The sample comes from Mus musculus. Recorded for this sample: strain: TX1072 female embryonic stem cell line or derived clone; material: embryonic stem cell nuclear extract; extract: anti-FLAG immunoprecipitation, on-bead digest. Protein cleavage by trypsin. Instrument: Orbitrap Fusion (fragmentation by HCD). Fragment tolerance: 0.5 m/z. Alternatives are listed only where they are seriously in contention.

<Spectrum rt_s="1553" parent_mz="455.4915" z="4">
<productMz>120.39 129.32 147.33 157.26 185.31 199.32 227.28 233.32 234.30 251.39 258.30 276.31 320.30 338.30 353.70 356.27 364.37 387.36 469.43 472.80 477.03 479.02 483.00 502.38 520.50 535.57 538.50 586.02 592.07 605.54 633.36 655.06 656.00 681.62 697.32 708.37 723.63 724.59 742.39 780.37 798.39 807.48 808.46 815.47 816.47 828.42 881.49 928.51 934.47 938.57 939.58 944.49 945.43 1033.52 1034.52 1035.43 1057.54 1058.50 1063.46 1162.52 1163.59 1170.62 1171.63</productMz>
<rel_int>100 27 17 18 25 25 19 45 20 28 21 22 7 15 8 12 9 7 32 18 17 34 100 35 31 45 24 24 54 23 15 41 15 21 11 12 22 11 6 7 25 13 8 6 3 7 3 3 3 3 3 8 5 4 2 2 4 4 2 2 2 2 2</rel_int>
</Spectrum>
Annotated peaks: 147.33: y1 | 233.32: a2 | 276.31: y2 | 356.27: b3-H2O | 469.43: b8²⁺ | 483.00: y12³⁺ | 502.38: y4 | 520.50: y13³⁺ | 538.50: b9²⁺ | 586.02: b10-H2O²⁺ | 605.54: y10²⁺ | 655.06: y11²⁺ | 708.37: b12²⁺ | 723.63: y12²⁺ | 780.37: y13²⁺ | 881.49: y7 | 938.57: b8 | 1057.54: b9-H2O | 1170.62: b10-H2O
Proposed peptide: FLIHVGRDHLEPEEK - 0.99
PTMs: none; Formula: C82H127N23O24; Backbone bonds with an ion: 10 of 14; Species: Mus musculus